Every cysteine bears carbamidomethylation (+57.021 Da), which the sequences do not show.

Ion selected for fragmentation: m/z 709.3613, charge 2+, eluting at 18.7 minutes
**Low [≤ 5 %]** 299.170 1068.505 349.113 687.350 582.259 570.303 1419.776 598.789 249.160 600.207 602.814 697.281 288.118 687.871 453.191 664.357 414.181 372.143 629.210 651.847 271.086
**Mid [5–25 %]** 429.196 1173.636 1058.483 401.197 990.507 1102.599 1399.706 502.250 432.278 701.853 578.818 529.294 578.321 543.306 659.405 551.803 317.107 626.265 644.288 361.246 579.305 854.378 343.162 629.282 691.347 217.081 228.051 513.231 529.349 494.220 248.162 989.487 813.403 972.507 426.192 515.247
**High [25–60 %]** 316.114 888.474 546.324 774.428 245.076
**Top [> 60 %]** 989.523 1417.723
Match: N(+0.98)EALTNDINALTK
How sure: 98%
Modified residues: deamidation on N1
Theoretical neutral mass: 1416.7096 Da
Bonds covered: 11 of 12
Protein match: Uncharacterized protein (Amuc_1229, B2URG9)
Residues: 63-75
Protein's organism: Akkermansia muciniphila
Residues whose order the peaks leave open: T12-K13
Assigned peaks: 217.081 = a(2), 228.051 = b(2)-NH3, 245.076 = b(2), 248.162 = y(2), 288.118 = a(3), 299.170 = internal INA, 316.114 = b(3), 343.162 = internal NDI, 361.246 = y(3), 429.196 = b(4), 432.278 = y(4), 529.294 = y(5)-NH3, 546.324 = y(5), 551.803 = y(10)++, 578.321 = y(11)-H2O++, 578.818 = y(11)-NH3++, 644.288 = b(6), 651.847 = y(12)++, 659.405 = y(6), 774.428 = y(7), 854.378 = b(8)-H2O, 888.474 = y(8), 972.507 = y(9)-NH3, 989.523 = y(9), 1102.599 = y(10), 1173.636 = y(11)

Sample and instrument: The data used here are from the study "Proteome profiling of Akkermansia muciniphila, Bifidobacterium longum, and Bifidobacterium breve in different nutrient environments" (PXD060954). The biological source of the sample is Akkermansia muciniphila ATCC BAA-835. Cell pellets lysed in 8 M urea, reduced, FASP alkylation and trypsin digestion, C18 ZipTip desalting; nanoElute C18 (25 cm Aurora) separation on a timsTOF Pro in positive DDA-PASEF mode; spectral counting (NSAF) quantification. Sample conditions: strain: ATCC BAA-835; treatment: monoculture; medium: BHI base medium; material: cell pellet; time: 24 h. The protease here was trypsin. The experiment used timsTOF Pro as its mass spectrometer.